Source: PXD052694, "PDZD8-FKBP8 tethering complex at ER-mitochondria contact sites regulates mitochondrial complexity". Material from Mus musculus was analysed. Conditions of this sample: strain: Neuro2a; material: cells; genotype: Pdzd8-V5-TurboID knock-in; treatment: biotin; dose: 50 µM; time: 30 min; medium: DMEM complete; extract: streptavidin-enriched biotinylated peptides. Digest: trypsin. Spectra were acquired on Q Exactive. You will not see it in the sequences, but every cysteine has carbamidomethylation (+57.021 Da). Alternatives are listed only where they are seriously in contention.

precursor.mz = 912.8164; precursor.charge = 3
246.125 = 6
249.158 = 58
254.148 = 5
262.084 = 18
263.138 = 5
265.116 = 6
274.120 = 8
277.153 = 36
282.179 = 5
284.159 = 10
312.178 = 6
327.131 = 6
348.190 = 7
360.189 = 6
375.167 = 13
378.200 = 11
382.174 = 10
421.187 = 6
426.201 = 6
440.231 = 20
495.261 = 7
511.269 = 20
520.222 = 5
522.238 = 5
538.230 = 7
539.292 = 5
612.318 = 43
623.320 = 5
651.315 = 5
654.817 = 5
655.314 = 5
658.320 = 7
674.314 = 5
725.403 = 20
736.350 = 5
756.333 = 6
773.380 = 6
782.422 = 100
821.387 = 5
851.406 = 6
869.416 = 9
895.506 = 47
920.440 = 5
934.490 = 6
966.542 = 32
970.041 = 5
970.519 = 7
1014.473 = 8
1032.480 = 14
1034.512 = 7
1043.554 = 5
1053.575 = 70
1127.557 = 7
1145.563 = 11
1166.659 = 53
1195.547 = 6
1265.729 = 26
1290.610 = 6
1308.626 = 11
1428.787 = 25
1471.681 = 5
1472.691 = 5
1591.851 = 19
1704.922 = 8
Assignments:
312.178  y(2)+
440.231  y(4)+
511.269  y(5)+
612.318  y(6)+
725.403  y(7)+
782.422  y(8)+
895.506  y(9)+
966.542  y(10)+
1053.575  y(11)+
1166.659  y(12)+
1265.729  y(13)+
1428.787  y(14)+
1591.851  y(15)+
1704.922  y(16)+
1043.554  y(19)++
277.153  b(2)+
378.200  b(3)+
538.230  b(4)+
651.315  b(5)+
869.416  b(7)+
1032.480  b(8)+
1145.563  b(9)+
1308.626  b(10)+
1471.681  b(11)+
360.189  b(3)-H2O+
520.222  b(4)-H2O+
851.406  b(7)-H2O+
1014.473  b(8)-H2O+
1127.557  b(9)-H2O+
1290.610  b(10)-H2O+
249.158  a(2)+
623.320  a(5)+
246.125  internal CL-CO
262.084  internal TC
263.138  internal YV
265.116  internal YT
274.120  internal CL
327.131  internal YY
348.190  internal AYL
375.167  internal TCL
382.174  internal FAY
421.187  internal CLF
426.201  internal YYV
495.261  internal LFAY
522.238  internal TCLF
1472.691  b(11)+ isotope
Best hit: LYTCLFAYLYYVISALGITAGAHR, 99%
PTMs: only the fixed ones | Formula: C130H194N30O33S | Calculated monoisotopic mass: 2735.4145 Da | Intensity explained: 89% | Bonds covered: 19 of 23 | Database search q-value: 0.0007 | Protein: Stearoyl-CoA desaturase 2 (Scd2, P13011) | Observed mass: 2735.427 Da | Residues the ladder does not order: L1-Y2, F6-A7, G21-A22, H23-R24